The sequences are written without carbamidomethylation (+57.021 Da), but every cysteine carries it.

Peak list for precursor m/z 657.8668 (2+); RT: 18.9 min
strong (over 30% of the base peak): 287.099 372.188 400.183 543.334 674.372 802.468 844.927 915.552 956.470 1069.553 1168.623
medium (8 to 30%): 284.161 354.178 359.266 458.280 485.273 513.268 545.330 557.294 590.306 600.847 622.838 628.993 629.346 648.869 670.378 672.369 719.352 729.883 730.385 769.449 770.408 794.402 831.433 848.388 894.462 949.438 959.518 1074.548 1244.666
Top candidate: GGDGILKEGEIVK (0.99)
PTMs: none
Elemental formula: C57H99N15O20
Protein: Small ribosomal subunit protein bS1 (rpsA, Q1D5U8)
Location: 30-42
Neutral mass: 1313.719 Da
Residues the ladder does not order: G9-E10
Ions assigned: 287.099 (b_4) | 359.266 (y_3) | 372.188 (a_5) | 400.183 (b_5) | 458.280 (y_8^2) | 485.273 (a_6) | 513.268 (b_6) | 543.334 (y_10^2) | 545.330 (y_5) | 600.847 (y_11^2) | 674.372 (y_6) | 770.408 (b_8) | 802.468 (y_7) | 915.552 (y_8) | 956.470 (b_10) | 1069.553 (b_11) | 1168.623 (b_12)
Looks chimeric with: SPVTEDVGLDKTNIQAER [z=3] - 284.161 (b_3) | 730.385 (y_6) | 831.433 (y_7) | 1074.548 (y_9) | 1244.666 (y_11)

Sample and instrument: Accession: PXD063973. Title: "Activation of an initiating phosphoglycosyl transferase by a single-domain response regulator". The sample is from Myxococcus xanthus DK 1622. The sample: strain: DK1622 background; material: cells. The proteins were cleaved with trypsin. Instrument: Orbitrap Exploris 480; fragmentation: HCD.